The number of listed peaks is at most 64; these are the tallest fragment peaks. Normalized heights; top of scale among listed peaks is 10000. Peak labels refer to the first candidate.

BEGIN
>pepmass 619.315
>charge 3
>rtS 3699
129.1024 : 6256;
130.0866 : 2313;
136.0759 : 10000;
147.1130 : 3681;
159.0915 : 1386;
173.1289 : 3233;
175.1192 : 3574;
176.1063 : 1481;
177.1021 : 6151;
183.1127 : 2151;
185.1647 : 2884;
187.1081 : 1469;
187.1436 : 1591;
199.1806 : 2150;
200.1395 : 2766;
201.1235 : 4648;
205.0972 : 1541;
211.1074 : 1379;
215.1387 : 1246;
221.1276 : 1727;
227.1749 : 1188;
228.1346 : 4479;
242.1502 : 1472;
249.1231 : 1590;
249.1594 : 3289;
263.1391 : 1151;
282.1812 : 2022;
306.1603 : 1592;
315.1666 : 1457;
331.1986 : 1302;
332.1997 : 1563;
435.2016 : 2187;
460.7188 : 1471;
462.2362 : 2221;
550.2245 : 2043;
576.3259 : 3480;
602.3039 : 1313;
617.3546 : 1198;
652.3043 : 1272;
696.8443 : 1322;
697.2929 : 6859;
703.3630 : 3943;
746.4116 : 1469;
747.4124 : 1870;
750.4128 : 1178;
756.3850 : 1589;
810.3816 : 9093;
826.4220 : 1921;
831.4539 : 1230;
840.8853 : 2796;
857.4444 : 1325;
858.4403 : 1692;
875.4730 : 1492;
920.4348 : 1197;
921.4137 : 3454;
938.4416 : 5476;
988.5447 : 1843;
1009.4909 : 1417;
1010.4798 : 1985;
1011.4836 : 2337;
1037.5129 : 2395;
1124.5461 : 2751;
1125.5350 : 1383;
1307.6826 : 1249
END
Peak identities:
147.1130,y1
703.3630,y7
831.4539,y8
1307.6826,y12
826.4220,y16²⁺
205.0972,b2
129.1024,y1-H2O
130.0866,y1-NH3
177.1021,a2
Possible peptides:
* GFGGMVSFELKPGIDSSK (good, 90%)
Mods: none
Elemental formula: C83H130N20O26S
Share of listed intensity explained: 18%
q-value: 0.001
Precursor neutral mass: 1854.923 Da
Order taken from the database: G1-F2, G3-V6, S7-L10, P12-S17

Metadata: The specimen is from Maribacter sp. MAR_2009_72. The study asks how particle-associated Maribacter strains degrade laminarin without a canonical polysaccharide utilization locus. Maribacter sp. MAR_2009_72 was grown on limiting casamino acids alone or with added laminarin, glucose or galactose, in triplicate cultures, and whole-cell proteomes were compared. Experimental condition: strain: MAR_2009_72 (DSM 29384); material: cells; medium: HaHa_100V with 0.3 g/L casamino acids; treatment: galactose; dose: 2 g/L; time: harvest at OD600 0.25. Enzymatic digestion was performed using trypsin. The instrument was Q Exactive HF, and the fragmentation method was HCD.